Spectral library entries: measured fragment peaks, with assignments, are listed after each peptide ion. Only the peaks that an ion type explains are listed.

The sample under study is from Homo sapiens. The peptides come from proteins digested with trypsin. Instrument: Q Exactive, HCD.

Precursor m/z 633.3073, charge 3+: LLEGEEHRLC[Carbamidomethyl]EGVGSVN
133.044 3 imm(C(cam))
133.061 100 y(1)
199.180 26 a(2)
215.102 4 y(2)-NH3
227.175 13 b(2)
232.129 10 y(2)
683.823 8 b(11)++
712.332 29 b(12)++
761.864 19 b(13)++
790.380 27 b(14)++
824.891 57 b(15)-H2O++
827.863 3 y(15)-NH3++
833.897 17 b(15)++
874.423 3 b(16)-H2O++
874.913 7 b(16)-NH3++
964.472 3 b(8)
1077.560 4 b(9)
1237.585 3 b(10)
Reliability: firm, 99%

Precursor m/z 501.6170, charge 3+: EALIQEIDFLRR
112.087 5 imm(R-NH3)
120.081 13 imm(F)
157.108 3 y(1)-H2O
173.092 21 a(2)
175.119 32 y(1)
183.076 14 b(2)-H2O
199.180 22 internal LI-CO
201.087 19 b(2)
201.124 3 internal ID-CO
227.175 4 internal LI
229.118 3 internal ID
230.113 2 internal QE-CO
240.097 3 internal QE-H2O
242.150 8 internal IQ
258.108 6 internal QE
296.159 8 b(3)-H2O
296.189 39 y(4)++
353.703 6 y(5)++
371.192 5 internal IQE
409.244 3 b(4)-H2O
410.245 25 y(6)++
427.279 4 y(3)-NH3
465.762 8 y(7)-H2O++
474.766 42 y(7)++
529.790 31 y(8)-H2O++
530.284 78 y(8)-NH3++
538.795 100 y(8)++
574.344 6 y(4)-NH3
591.372 17 y(4)
595.337 78 y(9)++
651.879 32 y(10)++
687.395 6 y(11)++
689.373 10 y(5)-NH3
706.396 4 y(5)
802.454 5 y(6)-NH3
819.484 3 y(6)
931.499 5 y(7)-NH3
Reliability: firm, 99%